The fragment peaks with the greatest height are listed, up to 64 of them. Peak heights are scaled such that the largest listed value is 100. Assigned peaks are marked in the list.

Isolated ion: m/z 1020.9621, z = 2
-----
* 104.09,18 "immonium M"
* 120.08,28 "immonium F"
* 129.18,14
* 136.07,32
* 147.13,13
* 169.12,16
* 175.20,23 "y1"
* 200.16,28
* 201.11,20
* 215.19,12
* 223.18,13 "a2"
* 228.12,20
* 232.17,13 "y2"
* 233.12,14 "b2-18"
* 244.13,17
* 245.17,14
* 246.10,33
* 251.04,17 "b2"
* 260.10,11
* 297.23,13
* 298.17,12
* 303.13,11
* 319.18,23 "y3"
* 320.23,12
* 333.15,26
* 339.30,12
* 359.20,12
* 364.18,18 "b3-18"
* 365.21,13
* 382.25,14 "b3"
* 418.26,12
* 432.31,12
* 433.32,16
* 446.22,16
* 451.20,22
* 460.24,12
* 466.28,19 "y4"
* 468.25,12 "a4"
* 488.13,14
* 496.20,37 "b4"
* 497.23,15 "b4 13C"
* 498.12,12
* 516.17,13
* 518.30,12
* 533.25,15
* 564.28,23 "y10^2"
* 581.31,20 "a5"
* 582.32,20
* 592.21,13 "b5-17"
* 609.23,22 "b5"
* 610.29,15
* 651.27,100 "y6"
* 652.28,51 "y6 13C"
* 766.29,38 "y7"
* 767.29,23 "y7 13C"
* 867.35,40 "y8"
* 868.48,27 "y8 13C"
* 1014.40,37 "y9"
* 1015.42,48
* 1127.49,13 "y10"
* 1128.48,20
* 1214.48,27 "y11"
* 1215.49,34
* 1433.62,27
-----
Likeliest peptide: YSMNISMSLFTN[Deamidated]GQFSGR
Probability correct: 0.90
Other candidates: YSMNISMSLFTNGQ[Deamidated]FSGR (prob. 0.05)
Too few site-determining ions to place the modification firmly.
Modifications: deamidation on N12
Monoisotopic mass: 2039.9081 Da
Precursor error: +0.8 ppm
Share of listed intensity explained: 51%
Bonds covered: 14 of 17
Organism: Salmonella phage
Neutral mass: 2039.910 Da
Order taken from the database: Y1-S2, S6-M7, G13-Q14

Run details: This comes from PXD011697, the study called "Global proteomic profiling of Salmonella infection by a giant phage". The sample derives from Salmonella phage SPN3US. Conditions of this sample: material: cells; medium: M9CA medium with glucose. Digestion protease: trypsin. Spectra from Orbitrap Fusion Lumos. Fragments were measured at unit resolution, so match them within 0.5 m/z.